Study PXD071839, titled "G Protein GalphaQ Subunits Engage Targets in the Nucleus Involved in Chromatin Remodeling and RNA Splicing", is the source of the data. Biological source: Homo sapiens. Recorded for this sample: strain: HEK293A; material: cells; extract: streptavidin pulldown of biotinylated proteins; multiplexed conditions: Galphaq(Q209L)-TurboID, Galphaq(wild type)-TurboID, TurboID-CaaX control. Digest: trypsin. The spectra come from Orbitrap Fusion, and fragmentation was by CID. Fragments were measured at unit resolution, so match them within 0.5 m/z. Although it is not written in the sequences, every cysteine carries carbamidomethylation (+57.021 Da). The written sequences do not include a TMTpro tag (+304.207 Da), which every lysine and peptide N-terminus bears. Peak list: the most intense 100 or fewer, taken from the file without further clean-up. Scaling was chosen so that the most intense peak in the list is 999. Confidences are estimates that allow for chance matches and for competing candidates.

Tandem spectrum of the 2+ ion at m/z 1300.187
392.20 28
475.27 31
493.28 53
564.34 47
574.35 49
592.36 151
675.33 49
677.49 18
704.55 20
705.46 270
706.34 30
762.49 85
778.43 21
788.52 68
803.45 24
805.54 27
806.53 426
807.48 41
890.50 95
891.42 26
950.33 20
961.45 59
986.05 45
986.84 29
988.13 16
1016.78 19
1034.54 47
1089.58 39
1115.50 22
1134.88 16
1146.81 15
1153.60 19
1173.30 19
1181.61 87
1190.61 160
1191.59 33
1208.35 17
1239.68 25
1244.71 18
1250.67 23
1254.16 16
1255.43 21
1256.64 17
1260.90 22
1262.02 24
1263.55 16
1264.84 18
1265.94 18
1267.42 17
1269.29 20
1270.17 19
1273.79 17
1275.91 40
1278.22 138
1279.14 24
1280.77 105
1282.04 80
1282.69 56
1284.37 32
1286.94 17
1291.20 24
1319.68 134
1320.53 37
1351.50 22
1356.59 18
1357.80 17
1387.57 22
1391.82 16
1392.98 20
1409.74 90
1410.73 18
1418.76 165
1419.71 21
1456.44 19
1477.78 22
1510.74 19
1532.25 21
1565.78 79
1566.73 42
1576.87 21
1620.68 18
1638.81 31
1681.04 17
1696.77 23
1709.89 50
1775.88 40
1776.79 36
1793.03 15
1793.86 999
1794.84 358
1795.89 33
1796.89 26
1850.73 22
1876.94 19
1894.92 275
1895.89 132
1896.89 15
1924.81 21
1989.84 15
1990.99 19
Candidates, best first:
  STVLTPMFVETQASQGTLQTR: 0.99
Cleavages seen: 15 of 20; Species: Homo sapiens; Precursor neutral mass: 2598.359 Da; Order not shown by the fragments: G16-R21
Matched peaks: [(392.20, "b1"), (475.27, "b2-H2O"), (493.28, "b2"), (564.34, "a3"), (574.35, "b3-H2O"), (592.36, "b3"), (675.33, "y6"), (705.46, "b4"), (706.34, "b4 13C"), (778.43, "a5"), (788.52, "b5-H2O"), (803.45, "y7"), (806.53, "b5"), (807.48, "b5 13C"), (890.50, "y8"), (891.42, "y8 13C"), (961.45, "y9"), (1034.54, "b7"), (1089.58, "y10"), (1181.61, "b8"), (1190.61, "y11"), (1191.59, "y11 13C"), (1280.77, "b9"), (1291.20, "parent-H2O++"), (1319.68, "y12"), (1320.53, "y12 13C"), (1409.74, "b10"), (1410.73, "b10 13C"), (1418.76, "y13"), (1419.71, "y13 13C"), (1565.78, "y14"), (1566.73, "y14 13C"), (1638.81, "b12"), (1696.77, "y15"), (1709.89, "b13"), (1775.88, "y16-H2O"), (1793.86, "y16"), (1794.84, "y16 13C"), (1796.89, "b14"), (1894.92, "y17"), (1895.89, "y17 13C")]